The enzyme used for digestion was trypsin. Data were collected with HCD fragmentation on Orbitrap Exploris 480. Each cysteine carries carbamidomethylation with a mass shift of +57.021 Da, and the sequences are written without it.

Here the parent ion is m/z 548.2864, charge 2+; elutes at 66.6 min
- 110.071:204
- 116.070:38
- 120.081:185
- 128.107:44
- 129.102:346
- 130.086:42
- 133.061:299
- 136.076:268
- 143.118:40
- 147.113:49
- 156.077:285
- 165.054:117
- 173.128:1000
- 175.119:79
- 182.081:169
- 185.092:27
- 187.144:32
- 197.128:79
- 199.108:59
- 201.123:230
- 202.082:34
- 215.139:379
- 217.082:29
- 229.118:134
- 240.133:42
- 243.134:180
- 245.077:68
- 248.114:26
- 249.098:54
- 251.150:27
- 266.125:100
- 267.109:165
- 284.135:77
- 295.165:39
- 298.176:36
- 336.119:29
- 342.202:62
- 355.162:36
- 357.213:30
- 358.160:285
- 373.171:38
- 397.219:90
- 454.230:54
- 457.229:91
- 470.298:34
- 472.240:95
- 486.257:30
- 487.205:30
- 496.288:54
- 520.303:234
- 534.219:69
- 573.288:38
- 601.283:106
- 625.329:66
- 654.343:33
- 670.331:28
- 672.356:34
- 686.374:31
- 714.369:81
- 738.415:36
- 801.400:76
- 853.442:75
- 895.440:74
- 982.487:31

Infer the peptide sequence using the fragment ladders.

With a charge of 2+, the precursor at m/z 548.2864 amounts to 1094.558 Da as a neutral molecule.

y series read C-terminus first; origin at water plus a proton (19.018):
y1 156.077: +137.059 = H
y2 284.135: +128.058 = Q
y3 397.219: +113.084 = L/I
y4 496.288: +99.069 = V
y5 625.329: +129.041 = E
y6 738.415: +113.086 = L/I
y7 853.442: +115.027 = D
y8 982.487: +129.045 = E
From the final y ion to the full peptide (MH+): 113.08 = L/I

b ions read from the N-terminal end; the starting point is a proton (1.007):
b2 243.134: +242.127 = perhaps E + L/I, or K + N (order unknown)
b3 358.160: +115.026 = D

matched_peptide = LEDLEVIQH; calculated_mass = 1094.561 Da. The ladders do not distinguish L from I.

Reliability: 0.99
Fragment annotation:
ion	m/z
a2	215.139
b3	358.160
y1	156.077
imm. H	110.071
b2	243.134
y2-NH3	267.109
y2-H2O	266.125
DLEV internal	457.229
y3	397.219
y2	284.135
y7	853.442
y5	625.329
LEV internal	342.202
y4	496.288
y4-NH3^2	240.133
y6	738.415
y8	982.487
EDLE internal	487.205